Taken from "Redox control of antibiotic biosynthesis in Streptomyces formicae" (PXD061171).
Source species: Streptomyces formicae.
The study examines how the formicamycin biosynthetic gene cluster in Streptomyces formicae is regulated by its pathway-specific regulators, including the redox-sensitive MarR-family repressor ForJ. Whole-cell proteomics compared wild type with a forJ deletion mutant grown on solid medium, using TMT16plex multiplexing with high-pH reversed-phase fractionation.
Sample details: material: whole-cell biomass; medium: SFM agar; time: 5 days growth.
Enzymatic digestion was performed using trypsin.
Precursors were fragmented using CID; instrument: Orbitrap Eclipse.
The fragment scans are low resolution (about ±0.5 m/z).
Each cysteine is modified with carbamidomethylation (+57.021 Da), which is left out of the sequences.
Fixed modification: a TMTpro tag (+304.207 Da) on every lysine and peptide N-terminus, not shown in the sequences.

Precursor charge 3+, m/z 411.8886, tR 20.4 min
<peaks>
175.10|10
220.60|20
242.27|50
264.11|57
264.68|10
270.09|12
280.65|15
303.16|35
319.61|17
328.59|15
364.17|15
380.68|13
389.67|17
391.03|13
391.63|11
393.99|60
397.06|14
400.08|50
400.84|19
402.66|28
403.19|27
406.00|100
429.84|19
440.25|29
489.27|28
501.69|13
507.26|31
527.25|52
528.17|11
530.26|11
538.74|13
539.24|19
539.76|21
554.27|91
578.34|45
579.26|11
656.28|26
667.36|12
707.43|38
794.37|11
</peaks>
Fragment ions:
| m/z | ion |
|---|---|
| 175.10 | y1 |
| 303.16 | y2 |
| 440.25 | y3 |
| 220.60 | y3²⁺ |
| 527.25 | y4 |
| 264.11 | y4²⁺ |
| 656.28 | y5 |
| 328.59 | y5²⁺ |
| 364.17 | y6²⁺ |
| 507.26 | b2 |
| 578.34 | b3 |
| 707.43 | b4 |
| 794.37 | b5 |
| 530.26 | b7²⁺ |
| 489.27 | b2-H2O |
| 406.00 | parent-H2O³⁺ |
| 528.17 | y4 M+1 |
| 579.26 | b3 M+1 |
Peptide: TTAESHQR (very high, 99%)
PTMs: only the fixed ones | Formula: C44[13C]7H85N15[15N]2O18 | Mass error: +0.5 ppm | Intensity explained: 50% | Protein match: ATP-dependent 6-phosphofructokinase (pfkA, A0A291QFJ3) | Protein positions: 155-162 | Taxon: Streptomyces formicae | Precursor neutral mass: 1232.644 Da | Order not fixed by the main ion series: T1-T2